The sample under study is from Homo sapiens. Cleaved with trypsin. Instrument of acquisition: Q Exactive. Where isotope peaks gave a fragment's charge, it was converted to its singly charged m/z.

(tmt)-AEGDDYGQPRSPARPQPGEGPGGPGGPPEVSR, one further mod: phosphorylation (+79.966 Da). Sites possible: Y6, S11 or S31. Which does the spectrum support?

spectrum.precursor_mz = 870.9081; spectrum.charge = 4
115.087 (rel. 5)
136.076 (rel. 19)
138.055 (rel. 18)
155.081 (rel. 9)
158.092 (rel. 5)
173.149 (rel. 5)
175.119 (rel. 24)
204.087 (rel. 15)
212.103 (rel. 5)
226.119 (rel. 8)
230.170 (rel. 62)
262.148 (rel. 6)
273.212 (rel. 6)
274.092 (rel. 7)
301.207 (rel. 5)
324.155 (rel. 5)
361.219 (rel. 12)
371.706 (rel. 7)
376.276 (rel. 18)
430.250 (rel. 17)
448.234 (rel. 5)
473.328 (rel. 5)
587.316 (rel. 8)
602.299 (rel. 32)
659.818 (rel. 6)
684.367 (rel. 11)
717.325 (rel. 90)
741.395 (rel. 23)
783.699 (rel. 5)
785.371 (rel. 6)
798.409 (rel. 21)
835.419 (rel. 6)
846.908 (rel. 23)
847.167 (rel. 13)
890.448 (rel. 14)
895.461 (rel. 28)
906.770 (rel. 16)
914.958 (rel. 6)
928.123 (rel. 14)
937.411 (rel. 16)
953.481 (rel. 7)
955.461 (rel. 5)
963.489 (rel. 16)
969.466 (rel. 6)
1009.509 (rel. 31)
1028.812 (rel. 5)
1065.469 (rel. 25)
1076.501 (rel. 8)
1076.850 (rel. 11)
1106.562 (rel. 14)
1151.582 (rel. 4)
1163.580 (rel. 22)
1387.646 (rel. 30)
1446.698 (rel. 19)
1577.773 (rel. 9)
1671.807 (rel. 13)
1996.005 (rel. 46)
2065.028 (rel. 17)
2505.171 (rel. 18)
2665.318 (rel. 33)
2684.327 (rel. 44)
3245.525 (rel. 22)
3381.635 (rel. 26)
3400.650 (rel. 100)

With the modification on S11 there is a fit to b10^2 at 659.818, b7 at 937.411 and b8 at 1065.469; with it on Y6 there is not. y9 at 895.461, y11 at 1009.509 and y21 at 1996.005 can be explained by S11 but not by S31. S11 carries the modification: (tmt)-AEGDDYGQPRS(ph)PARPQPGEGPGGPGGPPEVSR.

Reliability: confident
Labelled peaks: 175.119 [y1], 262.148 [y2], 361.219 [y3], 587.316 [y5], 684.367 [y6], 741.395 [y7], 798.409 [y8], 895.461 [y9], 448.234 [y9^2], 1009.509 [y11], 1106.562 [y12], 1163.580 [y13], 1446.698 [y16], 1671.807 [y18], 1996.005 [y21], 301.207 [b1], 430.250 [b2], 602.299 [b4], 717.325 [b5], 937.411 [b7], 1065.469 [b8], 659.818 [b10^2], 158.092 [y1-17], 2065.028 [y22-98], 1387.646 [b11-98], 273.212 [a1], 155.081 [internal PG], 212.103 [internal GPG], 226.119 [internal QP], 324.155 [internal PPE], 136.076 [immonium Y], 230.170 [whole tag]